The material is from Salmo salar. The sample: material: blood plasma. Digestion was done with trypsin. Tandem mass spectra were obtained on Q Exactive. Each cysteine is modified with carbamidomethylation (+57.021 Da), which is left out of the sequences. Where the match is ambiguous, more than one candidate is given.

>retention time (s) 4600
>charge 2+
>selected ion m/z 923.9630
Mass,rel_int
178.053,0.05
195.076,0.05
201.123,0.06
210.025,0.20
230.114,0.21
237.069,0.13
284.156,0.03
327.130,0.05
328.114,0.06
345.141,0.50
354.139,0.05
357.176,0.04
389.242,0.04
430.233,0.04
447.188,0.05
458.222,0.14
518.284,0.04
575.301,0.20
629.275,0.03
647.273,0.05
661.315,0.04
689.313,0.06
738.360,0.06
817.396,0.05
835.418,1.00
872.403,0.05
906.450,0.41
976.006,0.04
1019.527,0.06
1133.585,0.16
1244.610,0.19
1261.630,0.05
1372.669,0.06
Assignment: TQDLQQNLAPYGEELK
P(correct): 0.99
Mods: none; Chemical formula: C80H127N21O29; Precursor mass error: +0.3 ppm; Matched intensity: 81%; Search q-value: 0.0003; Protein match: Apolipoprotein A-IV (APOA4, B5XCQ3); Protein's organism: Salmo salar; Observed mass: 1845.911 Da
Fragment assignments:
389.242,y3
518.284,y4
575.301,y5
738.360,y6
835.418,y7
906.450,y8
1019.527,y9
1133.585,y10
1261.630,y11
230.114,b2
345.141,b3
458.222,b4
817.396,y7-H2O
1244.610,y11-NH3
1372.669,y12-NH3
327.130,b3-H2O
328.114,b3-NH3
357.176,internal QDL
447.188,internal PYGE
689.313,internal PYGEEL